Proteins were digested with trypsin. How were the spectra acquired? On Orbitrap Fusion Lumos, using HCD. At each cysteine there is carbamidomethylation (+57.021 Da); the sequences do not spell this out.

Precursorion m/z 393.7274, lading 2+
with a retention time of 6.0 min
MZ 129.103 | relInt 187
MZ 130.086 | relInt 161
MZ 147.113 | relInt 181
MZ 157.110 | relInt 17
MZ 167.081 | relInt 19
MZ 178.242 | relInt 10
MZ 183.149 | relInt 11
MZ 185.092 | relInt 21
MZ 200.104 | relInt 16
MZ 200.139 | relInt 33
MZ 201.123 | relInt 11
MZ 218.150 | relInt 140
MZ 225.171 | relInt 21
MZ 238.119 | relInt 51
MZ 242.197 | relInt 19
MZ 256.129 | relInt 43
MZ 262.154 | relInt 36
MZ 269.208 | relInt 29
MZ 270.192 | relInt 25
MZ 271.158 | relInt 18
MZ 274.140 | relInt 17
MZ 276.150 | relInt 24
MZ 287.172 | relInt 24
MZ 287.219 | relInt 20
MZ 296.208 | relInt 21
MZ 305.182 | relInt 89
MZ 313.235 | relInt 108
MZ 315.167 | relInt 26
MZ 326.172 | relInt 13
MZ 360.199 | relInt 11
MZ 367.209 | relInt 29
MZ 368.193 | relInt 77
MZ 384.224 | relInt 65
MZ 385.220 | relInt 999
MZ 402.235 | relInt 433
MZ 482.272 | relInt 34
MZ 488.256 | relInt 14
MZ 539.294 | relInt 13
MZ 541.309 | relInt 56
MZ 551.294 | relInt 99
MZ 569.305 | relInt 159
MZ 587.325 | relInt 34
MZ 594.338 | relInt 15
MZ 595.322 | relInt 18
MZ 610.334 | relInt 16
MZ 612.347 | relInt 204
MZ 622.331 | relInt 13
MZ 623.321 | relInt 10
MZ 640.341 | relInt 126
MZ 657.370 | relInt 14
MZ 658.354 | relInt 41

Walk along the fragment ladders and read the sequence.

Precursor (2+) at m/z 393.7274: neutral mass 785.440 Da.

Here is the y series, read from the C-terminus and starting from water plus a proton (19.018):
y1 147.113: +128.095 = K
y2 218.150: +71.037 = A
y3 305.182: +87.032 = S
y4 402.235: +97.053 = P
What is left from the last y ion to MH+: 384.21 = unidentified residues

b-ion ladder, read starting at the N-terminus, from a single proton (1.007):
b2 270.192: +269.185 = tentatively L/I + R, order unknown
b3 385.220: +115.028 = D
b4 482.272: +97.052 = P
b5 569.305: +87.033 = S
b6 640.341: +71.036 = A
Subtract the last b ion from the whole peptide (MH+, less water): 128.10 = K

Sequence with mass gaps: (269.185 Da)DPSAK.

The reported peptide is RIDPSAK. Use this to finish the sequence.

269.185 = RI (calculated 269.185)
Peptide mass: 785.440 Da (calculated).

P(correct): 99%
Identified fragments:
y(1)	147.113
y(2)	218.150
y(3)	305.182
y(4)	402.235
b(2)	270.192
b(3)	385.220
b(4)	482.272
b(5)	569.305
b(6)	640.341
y(1)-H2O	129.103
y(1)-NH3	130.086
y(2)-H2O	200.139
y(2)-NH3	201.123
y(3)-H2O	287.172
y(4)-H2O	384.224
b(3)-H2O	367.209
b(3)-NH3	368.193
b(5)-H2O	551.294
b(5)-H2O 2+	276.150
b(6)-H2O	622.331
b(6)-NH3	623.321
a(2)	242.197
a(5)	541.309
a(6)	612.347
internal-PS-H2O	167.081
internal-PS	185.092
internal-PSA-H2O	238.119
internal-PSA	256.129
internal-IDP	326.172